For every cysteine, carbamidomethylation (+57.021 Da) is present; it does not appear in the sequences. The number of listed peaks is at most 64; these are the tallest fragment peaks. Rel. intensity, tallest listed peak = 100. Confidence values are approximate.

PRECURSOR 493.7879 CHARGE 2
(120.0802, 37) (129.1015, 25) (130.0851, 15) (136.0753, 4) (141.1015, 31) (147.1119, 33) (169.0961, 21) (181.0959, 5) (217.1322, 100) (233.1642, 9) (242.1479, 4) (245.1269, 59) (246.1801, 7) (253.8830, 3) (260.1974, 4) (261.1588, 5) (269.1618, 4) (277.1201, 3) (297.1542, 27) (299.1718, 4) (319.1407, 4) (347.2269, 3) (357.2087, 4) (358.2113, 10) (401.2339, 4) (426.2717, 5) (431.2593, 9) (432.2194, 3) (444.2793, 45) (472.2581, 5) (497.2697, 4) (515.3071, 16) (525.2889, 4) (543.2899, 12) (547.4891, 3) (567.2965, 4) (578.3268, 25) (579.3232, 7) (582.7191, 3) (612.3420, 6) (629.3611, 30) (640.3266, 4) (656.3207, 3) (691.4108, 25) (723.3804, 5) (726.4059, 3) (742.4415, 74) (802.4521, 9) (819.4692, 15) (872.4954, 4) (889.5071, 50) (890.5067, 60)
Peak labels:
y1 +K 147.1119
y2 +V 246.1801
y3 +T 347.2269
y4 +P 444.2793
y6 +NA 629.3611
y7 +L 742.4415
y8 +F 889.5071
b2 +PF 245.1269
b3 +L 358.2113
b4 +N 472.2581
b5 +A 543.2899
y1-H2O 129.1015
y1-NH3 130.0851
y4-H2O 426.2717
b7-H2O 723.3804
a2 217.1322
internal AP-CO 141.1015
internal AP 169.0961
internal FL-CO 233.1642
internal FL 261.1588
internal LNA 299.1718
F immonium 120.0802
Leading candidate: PFLNAPTVK
How sure: confident, 99%
Alternatives: none close
Calculated mass: 985.5597 Da | Bonds covered: 8 of 8 | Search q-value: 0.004 | Precursor neutral mass: 985.561 Da | Peptide ends: one end was not made by the enzyme | Order taken from the database: none

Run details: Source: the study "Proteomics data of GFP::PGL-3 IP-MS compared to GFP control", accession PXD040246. The sample originates from Caenorhabditis elegans. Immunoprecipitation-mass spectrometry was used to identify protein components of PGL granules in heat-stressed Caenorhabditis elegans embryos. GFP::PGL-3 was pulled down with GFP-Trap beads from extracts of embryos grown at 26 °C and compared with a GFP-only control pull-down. Conditions of this sample: material: embryos; treatment: heat stress (26 °C); extract: GFP-Trap immunoprecipitation. The protein sample was treated with trypsin for digestion. Instrument: Orbitrap Exploris 480, HCD.